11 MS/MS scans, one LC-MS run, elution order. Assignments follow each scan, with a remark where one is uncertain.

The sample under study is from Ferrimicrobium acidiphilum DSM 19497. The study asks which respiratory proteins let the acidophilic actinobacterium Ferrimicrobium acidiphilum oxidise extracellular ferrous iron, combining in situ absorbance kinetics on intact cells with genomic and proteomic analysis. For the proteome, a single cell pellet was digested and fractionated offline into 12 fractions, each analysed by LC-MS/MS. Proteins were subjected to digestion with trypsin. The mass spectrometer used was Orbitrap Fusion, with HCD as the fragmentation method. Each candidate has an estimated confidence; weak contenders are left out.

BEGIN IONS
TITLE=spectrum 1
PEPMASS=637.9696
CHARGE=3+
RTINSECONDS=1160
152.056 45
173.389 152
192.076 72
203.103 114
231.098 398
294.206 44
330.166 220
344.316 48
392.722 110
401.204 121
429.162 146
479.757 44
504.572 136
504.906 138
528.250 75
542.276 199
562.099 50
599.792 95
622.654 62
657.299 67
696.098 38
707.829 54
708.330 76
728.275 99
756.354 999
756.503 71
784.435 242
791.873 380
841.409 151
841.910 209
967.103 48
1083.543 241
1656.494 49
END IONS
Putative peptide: TEVAPTDDPSDPEGTKPR
Match probability: 90%
Modifications: none
Protein: Phage tail sheath protein (FEAC_28460, A0A0D8FR14)
Cleavage: one end was not made by the enzyme
Assignments: 203.103 a2 | 231.098 b2 | 330.166 b3 | 392.722 y7^2 | 401.204 b4 | 429.162 int(PTDD) | 528.250 y15^3 | 542.276 y10^2 | 599.792 y11^2 | 657.299 y12^2 | 707.829 y13^2 | 708.330 y13^2 13C | 756.354 y14^2 | 784.435 y7 | 791.873 y15^2 | 841.409 y16^2 | 841.910 y16^2 13C | 1083.543 y10

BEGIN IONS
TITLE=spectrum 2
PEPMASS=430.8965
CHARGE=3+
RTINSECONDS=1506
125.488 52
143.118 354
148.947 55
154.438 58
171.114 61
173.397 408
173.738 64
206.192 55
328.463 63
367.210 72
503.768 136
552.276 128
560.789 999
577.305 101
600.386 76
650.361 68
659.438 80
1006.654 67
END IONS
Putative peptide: GINC(+57.02)IRPFGTR
Match probability: 85%
Modifications: carbamidomethylation on C4
Protein: Phage tail sheath protein (FEAC_28460, A0A0D8FR14)
Cleavage: one end was not made by the enzyme
Assignments: 143.118 a2 | 171.114 b2 | 367.210 y6^2 | 503.768 y8^2 | 552.276 y9-NH3^2 | 560.789 y9^2 | 577.305 y5

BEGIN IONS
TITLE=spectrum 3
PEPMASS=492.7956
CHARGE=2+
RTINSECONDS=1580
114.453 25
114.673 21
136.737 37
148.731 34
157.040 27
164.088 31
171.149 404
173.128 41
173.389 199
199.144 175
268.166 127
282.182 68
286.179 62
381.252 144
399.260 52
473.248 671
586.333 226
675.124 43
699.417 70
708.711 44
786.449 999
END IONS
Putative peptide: VVSIIPSGGR
Match probability: 90%
Modifications: none
Protein: Protein translocase subunit SecY (secY, A0A0D8FYR4)
Cleavage: one end was not made by the enzyme
Assignments: 171.149 a2 | 199.144 b2 | 268.166 b3-H2O | 286.179 b3 | 381.252 b4-H2O | 399.260 b4 | 473.248 y5 | 586.333 y6 | 699.417 y7 | 786.449 y8

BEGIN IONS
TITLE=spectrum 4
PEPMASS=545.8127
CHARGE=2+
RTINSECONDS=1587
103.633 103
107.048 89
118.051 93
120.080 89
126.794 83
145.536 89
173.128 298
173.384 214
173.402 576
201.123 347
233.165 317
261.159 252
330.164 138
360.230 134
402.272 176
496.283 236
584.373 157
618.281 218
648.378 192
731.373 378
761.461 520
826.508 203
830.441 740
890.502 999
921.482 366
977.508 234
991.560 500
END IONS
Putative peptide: VTQ(+0.98)LM(+15.99)VGVVK
Match probability: 99%
Modifications: deamidation on Q3 and oxidation on M5
Protein: Penicillin-binding protein A (pbpA, A0A0D8FUB7)
Assignments: 173.128 a2 | 201.123 b2 | 330.164 b3 | 402.272 y4 | 496.283 y9^2 | 584.373 y6-CH4SO | 648.378 y6 | 761.461 y7 | 826.508 y8-CH4SO | 890.502 y8 | 991.560 y9

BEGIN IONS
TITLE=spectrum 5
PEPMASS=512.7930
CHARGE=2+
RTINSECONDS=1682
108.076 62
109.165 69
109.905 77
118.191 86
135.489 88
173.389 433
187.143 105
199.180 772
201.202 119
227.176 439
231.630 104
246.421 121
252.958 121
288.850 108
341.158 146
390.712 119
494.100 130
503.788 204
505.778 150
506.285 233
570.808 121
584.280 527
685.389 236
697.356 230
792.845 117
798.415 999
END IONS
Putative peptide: LLTLSGVHAN
Match probability: 85%
Modifications: none
Protein: Hydroxyacylglutathione hydrolase (gloB1, A0A0D8FVL8)
Cleavage: one end was not made by the enzyme
Assignments: 199.180 a2 | 227.176 b2 | 341.158 y3 | 503.788 precursor-H2O^2 | 584.280 y6 | 697.356 y7 | 798.415 y8

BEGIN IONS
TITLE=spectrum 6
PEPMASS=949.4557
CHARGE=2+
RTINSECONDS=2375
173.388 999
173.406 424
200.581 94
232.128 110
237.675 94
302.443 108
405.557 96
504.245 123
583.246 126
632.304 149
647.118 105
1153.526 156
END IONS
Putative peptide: YFSNANSLNAALQSGQVN
Match probability: 90%
Modifications: none
Protein: Heme-binding protein A (hbpA, A0A0D8FTQ9)
Cleavage: one end was not made by the enzyme
Assignments: 232.128 y2 | 504.245 y5 | 583.246 b5 | 632.304 y6 | 1153.526 b11

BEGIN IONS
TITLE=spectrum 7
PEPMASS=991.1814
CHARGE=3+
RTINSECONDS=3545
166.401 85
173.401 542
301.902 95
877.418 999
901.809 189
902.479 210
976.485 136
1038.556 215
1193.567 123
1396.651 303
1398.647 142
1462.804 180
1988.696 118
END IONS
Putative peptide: GNKVDIAGPSVPVQVLGFSEVPSAGDQFR at M+1
Match probability: 50%
Close rivals: GNKVDIAGPSVPVQ(+0.98)VLGFSEVPSAGDQFR (5%)
A deamidated peptide is hard to tell from a heavier isotope of the unmodified one.
Assignments, taking the likeliest candidate: 877.418 y8 | 976.485 y9 | 1038.556 b11 | 1396.651 y13

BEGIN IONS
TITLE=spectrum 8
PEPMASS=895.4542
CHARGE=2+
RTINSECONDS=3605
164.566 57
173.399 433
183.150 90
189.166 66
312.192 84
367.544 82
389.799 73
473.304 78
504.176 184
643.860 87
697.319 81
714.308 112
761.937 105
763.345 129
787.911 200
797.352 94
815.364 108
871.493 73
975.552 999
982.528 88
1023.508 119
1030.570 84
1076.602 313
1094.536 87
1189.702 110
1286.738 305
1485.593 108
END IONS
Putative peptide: FSN(-17.03)GDPLTPADVVFSLK
Match probability: 35%
Assignments: 312.192 int(PLT) | 504.176 b5 | 643.860 y12^2 | 714.308 b7 | 797.352 b8-H2O | 815.364 b8 | 975.552 y9 | 1076.602 y10 | 1189.702 y11 | 1286.738 y12

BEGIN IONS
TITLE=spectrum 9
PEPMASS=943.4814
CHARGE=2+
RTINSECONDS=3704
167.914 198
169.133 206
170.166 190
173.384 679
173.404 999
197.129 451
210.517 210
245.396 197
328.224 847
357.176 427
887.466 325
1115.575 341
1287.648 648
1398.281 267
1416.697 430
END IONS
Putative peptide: VEQLETAVQ(+0.98)ALHEAFSL
Match probability: 85%
Modifications: deamidation on Q9
Protein: Aspartokinase (ask, A0A0D8FUD5)
Assignments: 357.176 b3 | 887.466 y8 | 1115.575 y10 | 1287.648 y12 | 1416.697 y13

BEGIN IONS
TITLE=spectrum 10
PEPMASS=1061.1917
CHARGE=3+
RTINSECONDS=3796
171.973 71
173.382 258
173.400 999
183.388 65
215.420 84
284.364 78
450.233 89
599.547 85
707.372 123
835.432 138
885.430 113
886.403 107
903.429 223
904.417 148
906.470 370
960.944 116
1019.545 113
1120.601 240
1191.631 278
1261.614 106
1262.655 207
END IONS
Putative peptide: M(+15.99)NVSN(+0.98)GALVSSLASDDLDLAATLAQEVNAFK
Match probability: 75%
Close rivals: M(+15.99)N(+0.98)VSNGALVSSLASDDLDLAATLAQEVNAFK (15%)
Protein: 4-(Hydroxymethyl)benzenesulfonate dehydrogenase TsaD1 (tsaD1, A0A0D8FVS9)
Assignments, taking the likeliest candidate: 707.372 y6 | 835.432 y7 | 885.430 b9-H2O | 886.403 b9-NH3 | 903.429 b9 | 906.470 y8 | 1019.545 y9 | 1120.601 y10 | 1191.631 y11 | 1261.614 b13 | 1262.655 y12

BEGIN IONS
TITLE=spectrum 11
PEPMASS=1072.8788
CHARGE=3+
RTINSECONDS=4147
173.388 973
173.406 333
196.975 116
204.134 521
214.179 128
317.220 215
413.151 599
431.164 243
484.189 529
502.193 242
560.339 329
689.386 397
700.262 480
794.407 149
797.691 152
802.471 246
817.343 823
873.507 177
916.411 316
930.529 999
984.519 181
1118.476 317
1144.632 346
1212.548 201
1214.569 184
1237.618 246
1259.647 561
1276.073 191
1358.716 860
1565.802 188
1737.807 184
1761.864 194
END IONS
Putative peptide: C(+39.99)SISASEVVNSIILSDSIVDDVGAIEGSVIGK
Match probability: 35%
Assignments: 204.134 y2 | 317.220 y3 | 413.151 b4-H2O | 431.164 b4 | 484.189 b5-H2O | 502.193 b5 | 560.339 y6 | 689.386 y7 | 700.262 b7-H2O | 802.471 y8 | 817.343 b8 | 873.507 y9 | 916.411 b9 | 930.529 y10 | 1144.632 y12 | 1212.548 b12-H2O | 1259.647 y13 | 1358.716 y14